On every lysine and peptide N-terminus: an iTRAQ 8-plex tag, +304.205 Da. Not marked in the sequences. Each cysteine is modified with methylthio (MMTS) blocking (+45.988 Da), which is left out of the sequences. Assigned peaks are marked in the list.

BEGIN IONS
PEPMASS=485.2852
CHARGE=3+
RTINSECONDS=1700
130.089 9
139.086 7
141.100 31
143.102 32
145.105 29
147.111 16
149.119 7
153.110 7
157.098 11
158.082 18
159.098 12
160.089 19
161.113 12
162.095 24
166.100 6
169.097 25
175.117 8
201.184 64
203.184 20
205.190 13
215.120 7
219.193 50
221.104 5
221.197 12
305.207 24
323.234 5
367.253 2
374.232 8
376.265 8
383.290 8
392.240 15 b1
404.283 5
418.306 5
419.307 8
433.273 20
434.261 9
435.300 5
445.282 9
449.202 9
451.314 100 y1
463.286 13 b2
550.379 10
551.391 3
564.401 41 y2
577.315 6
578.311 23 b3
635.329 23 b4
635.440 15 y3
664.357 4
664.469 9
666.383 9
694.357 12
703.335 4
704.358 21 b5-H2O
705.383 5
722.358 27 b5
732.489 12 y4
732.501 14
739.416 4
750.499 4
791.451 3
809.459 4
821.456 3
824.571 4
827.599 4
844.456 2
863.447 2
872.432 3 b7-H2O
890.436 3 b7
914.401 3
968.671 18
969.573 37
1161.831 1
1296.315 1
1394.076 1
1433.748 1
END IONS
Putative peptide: SADGSPALK
Confidence: very strong
Formula: C49[13C]14H108N16[15N]2O20
Theoretical neutral mass: 1452.8398 Da
Explained intensity: 29%
Bond coverage: 8 of 8
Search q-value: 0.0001
Protein match: Glutathione synthetase (GSS, P48637)
Location: 133-141
Taxon: Homo sapiens
Order not fixed by the main ion series: none

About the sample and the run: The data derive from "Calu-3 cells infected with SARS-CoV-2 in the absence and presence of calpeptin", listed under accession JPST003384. Species sampled: Homo sapiens. Sample conditions: strain: Calu-3; material: cells. The protease used was trypsin. The peptides were measured on TripleTOF 5600.